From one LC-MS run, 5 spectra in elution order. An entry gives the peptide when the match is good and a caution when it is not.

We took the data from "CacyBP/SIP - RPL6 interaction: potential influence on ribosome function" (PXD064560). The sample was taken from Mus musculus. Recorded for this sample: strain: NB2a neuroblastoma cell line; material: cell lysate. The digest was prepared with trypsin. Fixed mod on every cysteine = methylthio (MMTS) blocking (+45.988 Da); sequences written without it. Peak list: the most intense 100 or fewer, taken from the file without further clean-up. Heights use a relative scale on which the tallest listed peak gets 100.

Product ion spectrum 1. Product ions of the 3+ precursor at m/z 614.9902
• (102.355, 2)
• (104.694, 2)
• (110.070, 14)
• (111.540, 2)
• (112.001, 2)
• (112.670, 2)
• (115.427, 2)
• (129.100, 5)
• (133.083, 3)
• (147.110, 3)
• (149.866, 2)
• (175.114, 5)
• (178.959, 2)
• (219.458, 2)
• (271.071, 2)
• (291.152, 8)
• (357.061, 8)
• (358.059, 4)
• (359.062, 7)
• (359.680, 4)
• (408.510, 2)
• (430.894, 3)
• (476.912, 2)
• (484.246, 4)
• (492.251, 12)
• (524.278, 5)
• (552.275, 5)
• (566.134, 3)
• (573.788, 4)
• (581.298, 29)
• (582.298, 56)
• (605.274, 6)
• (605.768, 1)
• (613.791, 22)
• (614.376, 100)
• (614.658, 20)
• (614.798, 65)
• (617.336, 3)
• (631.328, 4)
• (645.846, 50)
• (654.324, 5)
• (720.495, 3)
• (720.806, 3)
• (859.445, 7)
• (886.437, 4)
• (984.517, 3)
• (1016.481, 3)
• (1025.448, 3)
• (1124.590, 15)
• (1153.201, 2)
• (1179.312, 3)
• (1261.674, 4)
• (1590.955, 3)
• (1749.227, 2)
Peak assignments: 110.070 [imm(H)], 175.114 [y1], 291.152 [y5++], 359.680 [y6++], 484.246 [y4], 492.251 [y9++], 524.278 [a5], 552.275 [b5], 581.298 [y5], 582.298 [y5 M+1], 614.658 [precursor+++], 631.328 [b12++], 645.846 [y12++], 859.445 [b8], 886.437 [y8], 1124.590 [b11], 1261.674 [b12]
Best candidate: LEATHPPLPPAHPPPDR at M+1 (high, 90%)
Formula: C84H128N24O23
Calculated mass: 1840.9584 Da
Protein: Cyclin-K (Ccnk, O88874)

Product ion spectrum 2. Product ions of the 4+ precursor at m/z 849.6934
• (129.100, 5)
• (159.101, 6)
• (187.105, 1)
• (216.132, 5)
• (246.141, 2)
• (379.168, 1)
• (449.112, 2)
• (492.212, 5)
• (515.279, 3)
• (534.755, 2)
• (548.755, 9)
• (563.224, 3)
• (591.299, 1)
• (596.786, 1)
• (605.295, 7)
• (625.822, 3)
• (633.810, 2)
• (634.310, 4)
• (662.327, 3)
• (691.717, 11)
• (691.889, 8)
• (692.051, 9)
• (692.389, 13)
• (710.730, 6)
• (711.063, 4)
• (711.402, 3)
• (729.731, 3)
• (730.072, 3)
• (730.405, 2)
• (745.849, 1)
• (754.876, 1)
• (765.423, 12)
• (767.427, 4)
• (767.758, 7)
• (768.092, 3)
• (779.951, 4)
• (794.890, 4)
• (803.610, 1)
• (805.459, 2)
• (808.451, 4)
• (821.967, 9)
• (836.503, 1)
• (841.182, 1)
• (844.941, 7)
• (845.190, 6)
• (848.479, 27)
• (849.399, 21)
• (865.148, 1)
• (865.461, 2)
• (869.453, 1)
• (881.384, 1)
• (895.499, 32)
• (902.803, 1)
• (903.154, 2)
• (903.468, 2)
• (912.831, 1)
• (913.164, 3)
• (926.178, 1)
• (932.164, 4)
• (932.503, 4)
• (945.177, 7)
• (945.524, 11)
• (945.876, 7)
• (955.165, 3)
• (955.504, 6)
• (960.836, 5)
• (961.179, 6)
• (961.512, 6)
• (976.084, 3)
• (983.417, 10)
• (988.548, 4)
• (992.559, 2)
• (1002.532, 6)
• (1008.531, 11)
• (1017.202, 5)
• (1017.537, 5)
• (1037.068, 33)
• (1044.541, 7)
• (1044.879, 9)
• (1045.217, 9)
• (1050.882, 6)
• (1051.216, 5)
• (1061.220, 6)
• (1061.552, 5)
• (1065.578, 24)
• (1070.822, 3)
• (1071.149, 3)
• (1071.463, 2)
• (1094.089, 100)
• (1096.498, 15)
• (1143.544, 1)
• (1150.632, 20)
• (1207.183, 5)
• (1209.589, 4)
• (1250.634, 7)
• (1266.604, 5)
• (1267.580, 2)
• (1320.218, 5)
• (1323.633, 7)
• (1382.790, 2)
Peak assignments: 187.105 [internal-SV], 216.132 [b2], 379.168 [b7++], 492.212 [b9++], 548.755 [b10++], 563.224 [b5], 596.786 [b11-NH3++], 605.295 [b11++], 633.810 [b12++], 662.327 [b13++], 691.717 [y18+++], 691.889 [y12++], 692.051 [y18+++ M+1], 692.389 [y18+++ M+2], 710.730 [y19+++], 711.063 [y19+++ M+1], 711.402 [y19+++ M+2], 729.731 [y20+++], 745.849 [b15-NH3++], 765.423 [y13++], 767.427 [y21+++], 767.758 [y21+++ M+1], 768.092 [y21+++ M+2], 794.890 [b16-H2O++], 821.967 [y14++], 845.190 [precursor-H2O++++], 895.499 [y15++], 912.831 [y25+++], 913.164 [y25+++ M+1], 945.177 [y26+++], 945.524 [y8-H2O], 983.417 [b9], 988.548 [y17++], 1037.068 [y18++], 1065.578 [y19++], 1094.089 [y20++], 1096.498 [b10], 1150.632 [y21++], 1207.183 [y22++], 1209.589 [b11], 1266.604 [b12], 1320.218 [y24++], 1323.633 [b13], 1382.790 [y12]
Best candidate: SKPTCPPPELLGGPSVFIFPPKPKDTLMISR (high, 90%)
Formula: C156H251N37O41S3
Calculated mass: 3394.7855 Da
Error: -12.1 ppm
Peptide ends: one end was not made by the enzyme

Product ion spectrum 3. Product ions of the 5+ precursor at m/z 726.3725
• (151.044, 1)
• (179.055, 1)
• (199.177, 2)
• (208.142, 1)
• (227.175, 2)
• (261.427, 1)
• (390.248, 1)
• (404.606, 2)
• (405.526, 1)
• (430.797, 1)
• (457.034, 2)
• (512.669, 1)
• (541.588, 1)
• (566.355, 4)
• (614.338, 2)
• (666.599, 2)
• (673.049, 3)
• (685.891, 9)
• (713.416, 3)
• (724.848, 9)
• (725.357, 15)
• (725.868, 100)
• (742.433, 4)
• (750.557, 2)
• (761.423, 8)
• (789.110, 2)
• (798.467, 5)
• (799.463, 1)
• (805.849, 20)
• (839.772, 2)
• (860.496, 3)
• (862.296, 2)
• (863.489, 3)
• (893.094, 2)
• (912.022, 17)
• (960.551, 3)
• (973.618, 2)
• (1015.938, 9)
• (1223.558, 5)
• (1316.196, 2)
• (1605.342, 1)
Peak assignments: 199.177 [internal-LL-CO], 227.175 [internal-LL], 566.355 [y5], 614.338 [b6], 673.049 [y19+++], 685.891 [y13++], 713.416 [y6], 742.433 [y14++], 805.849 [b15++], 863.489 [y16++], 912.022 [y17++], 960.551 [y18++], 1015.938 [b19++]
Best candidate: VDKTVAPSTCSKPTCPPPELLGGPSVFIFPPKPK at M+1 (low, 60%)

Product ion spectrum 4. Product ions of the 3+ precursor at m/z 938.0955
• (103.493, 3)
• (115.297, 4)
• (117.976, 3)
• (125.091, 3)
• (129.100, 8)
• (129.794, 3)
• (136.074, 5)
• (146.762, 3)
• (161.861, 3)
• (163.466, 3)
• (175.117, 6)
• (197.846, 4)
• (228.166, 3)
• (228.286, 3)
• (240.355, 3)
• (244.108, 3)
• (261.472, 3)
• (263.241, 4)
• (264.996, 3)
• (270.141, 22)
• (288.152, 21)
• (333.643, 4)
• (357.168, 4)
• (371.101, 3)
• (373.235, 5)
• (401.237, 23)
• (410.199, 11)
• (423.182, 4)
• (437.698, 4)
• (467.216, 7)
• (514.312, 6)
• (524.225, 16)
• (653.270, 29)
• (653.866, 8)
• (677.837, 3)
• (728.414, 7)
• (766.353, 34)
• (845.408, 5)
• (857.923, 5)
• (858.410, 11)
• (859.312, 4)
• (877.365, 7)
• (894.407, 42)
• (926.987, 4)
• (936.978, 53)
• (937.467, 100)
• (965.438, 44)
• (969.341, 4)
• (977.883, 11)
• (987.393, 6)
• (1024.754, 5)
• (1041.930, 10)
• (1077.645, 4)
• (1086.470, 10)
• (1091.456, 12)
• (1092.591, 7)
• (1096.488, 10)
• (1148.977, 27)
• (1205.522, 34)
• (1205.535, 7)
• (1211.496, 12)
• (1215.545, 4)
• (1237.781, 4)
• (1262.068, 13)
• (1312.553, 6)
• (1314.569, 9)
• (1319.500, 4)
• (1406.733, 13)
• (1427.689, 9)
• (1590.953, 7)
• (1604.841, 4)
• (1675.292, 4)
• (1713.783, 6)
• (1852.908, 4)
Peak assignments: 175.117 [y1], 228.166 [internal-VK], 270.141 [b3-H2O], 288.152 [b3], 401.237 [b4], 423.182 [y3], 514.312 [b5], 524.225 [y4], 653.270 [y5], 728.414 [b7], 766.353 [y6], 857.923 [b15++], 877.365 [y7-NH3], 894.407 [y7], 965.438 [y8], 977.883 [y16++], 1041.930 [y17++], 1091.456 [y18++], 1096.488 [y9], 1148.977 [y19++], 1205.535 [y20++], 1211.496 [y10], 1262.068 [y21++], 1312.553 [y11]
Best candidate: SSILLDVKPWDDETDMAQLETCVR at M+2 (very high, 99%)
Formula: C119H192N30O42S3
Calculated mass: 2809.2973 Da
Protein: Elongation factor 1-delta (Eef1d, P57776)

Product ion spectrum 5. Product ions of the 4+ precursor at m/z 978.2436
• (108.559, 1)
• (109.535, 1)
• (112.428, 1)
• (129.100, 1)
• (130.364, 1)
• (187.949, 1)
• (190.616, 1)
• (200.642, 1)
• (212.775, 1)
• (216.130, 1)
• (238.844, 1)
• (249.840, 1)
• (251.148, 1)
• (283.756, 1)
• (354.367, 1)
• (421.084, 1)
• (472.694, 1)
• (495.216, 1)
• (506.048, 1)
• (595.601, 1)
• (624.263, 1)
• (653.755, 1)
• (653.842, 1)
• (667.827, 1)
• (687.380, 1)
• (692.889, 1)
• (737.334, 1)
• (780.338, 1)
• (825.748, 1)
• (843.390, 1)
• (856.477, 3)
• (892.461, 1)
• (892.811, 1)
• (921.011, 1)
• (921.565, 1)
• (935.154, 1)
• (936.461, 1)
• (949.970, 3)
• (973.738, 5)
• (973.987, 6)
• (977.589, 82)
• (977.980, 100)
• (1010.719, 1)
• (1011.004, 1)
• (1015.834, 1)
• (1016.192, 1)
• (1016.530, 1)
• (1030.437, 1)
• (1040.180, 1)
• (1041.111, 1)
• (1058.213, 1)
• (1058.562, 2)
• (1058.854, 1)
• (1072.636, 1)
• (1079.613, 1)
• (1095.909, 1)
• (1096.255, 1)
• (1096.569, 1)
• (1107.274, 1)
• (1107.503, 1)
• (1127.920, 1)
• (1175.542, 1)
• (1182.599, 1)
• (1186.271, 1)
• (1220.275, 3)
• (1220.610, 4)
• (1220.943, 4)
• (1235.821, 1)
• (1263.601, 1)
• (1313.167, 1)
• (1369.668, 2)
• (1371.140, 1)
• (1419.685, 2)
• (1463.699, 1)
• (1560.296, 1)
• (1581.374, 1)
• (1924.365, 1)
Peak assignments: 251.148 [b2], 495.216 [b4], 624.263 [b5], 692.889 [y13++], 737.334 [b6], 856.477 [y8], 973.738 [precursor-NH3++++], 973.987 [precursor-NH3++++ M+1], 1058.213 [y28+++], 1095.909 [y29+++], 1107.503 [b9], 1220.275 [y32+++], 1220.610 [y32+++ M+1], 1220.943 [y32+++ M+2], 1419.685 [b24++]
Best candidate: LHDEEIQELQAQIQEQHVQIDVDVSKPDLTAALR at M+1 (very low, 15%) / LHDEEIQELQAQIQEQHVQ(deam)IDVDVSKPDLTAALR (very low, 15%) / LHDEEIQELQ(deam)AQIQEQHVQIDVDVSKPDLTAALR (very low, 5%) / LHDEEIQELQAQ(deam)IQEQHVQIDVDVSKPDLTAALR (very low, 5%)